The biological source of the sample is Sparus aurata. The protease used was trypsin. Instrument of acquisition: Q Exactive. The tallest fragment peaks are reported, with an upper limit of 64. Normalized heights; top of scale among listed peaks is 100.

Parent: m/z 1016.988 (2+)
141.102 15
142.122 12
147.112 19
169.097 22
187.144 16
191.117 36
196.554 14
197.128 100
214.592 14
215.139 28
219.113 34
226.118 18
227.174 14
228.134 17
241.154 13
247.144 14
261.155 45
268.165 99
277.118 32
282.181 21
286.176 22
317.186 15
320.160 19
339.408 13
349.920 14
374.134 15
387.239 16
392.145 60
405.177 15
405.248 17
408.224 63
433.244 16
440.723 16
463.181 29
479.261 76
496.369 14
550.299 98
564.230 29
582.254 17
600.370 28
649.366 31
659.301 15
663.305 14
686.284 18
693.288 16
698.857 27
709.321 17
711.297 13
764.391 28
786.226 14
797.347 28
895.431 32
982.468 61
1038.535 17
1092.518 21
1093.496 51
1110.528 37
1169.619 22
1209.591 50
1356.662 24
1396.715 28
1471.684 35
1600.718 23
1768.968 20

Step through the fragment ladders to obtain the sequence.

A neutral mass of 2031.961 Da follows from the precursor at m/z 1016.988 with charge 2+.

Reading from the C-terminal end, the y series starts at water plus a proton (19.018):
y1 147.112: +128.094 = K
y2 261.155: +114.043 = N
y3 408.224: +147.069 = F
y4 479.261: +71.037 = A
y5 550.299: +71.038 = A
y6 649.366: +99.067 = V
y7 764.391: +115.025 = D
y8 895.431: +131.040 = M
y9 982.468: +87.037 = S
y10 1110.528: +128.060 = Q
y11 1209.591: +99.063 = V
y12 1356.662: +147.071 = F
y13 1471.684: +115.022 = D
y14 1600.718: +129.034 = E
Gap from the last y ion to MH+: 432.25 = a gap that this step does not resolve

Beginning at a proton (1.007), read the b ions from the N-terminus:
b2 215.139: +214.132 = a mass that would fit L/I + T
b3 286.176: +71.037 = A
b4 433.244: +147.068 = F

The steps fix {214.132}AFEDFVQSMDVAAFNK, where a mass stands for residues that they leave open.

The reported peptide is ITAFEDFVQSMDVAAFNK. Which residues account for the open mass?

- IT: calculated 214.132, observed 214.132
Peptide mass: 2031.961 Da (calculated).

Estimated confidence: 0.99
What each peak is: {"147.11": "y1", "187.14": "a2", "191.12": "internal-AF-CO", "197.13": "b2-H2O", "215.14": "b2", "219.11": "internal-AF", "228.13": "internal-VQ", "247.14": "internal-FV", "261.16": "y2", "268.17": "b3-H2O", "277.12": "internal-FE", "286.18": "b3", "320.16": "internal-TAF", "374.13": "internal-FED-H2O", "392.15": "internal-FED", "405.25": "a4", "408.22": "y3", "433.24": "b4", "463.18": "internal-AFED", "479.26": "y4", "550.30": "y5", "649.37": "y6", "659.30": "b6-H2O", "764.39": "y7", "895.43": "y8", "982.47": "y9", "1092.52": "y10-H2O", "1093.50": "y10-NH3", "1110.53": "y10", "1209.59": "y11", "1356.66": "y12", "1471.68": "y13", "1600.72": "y14"}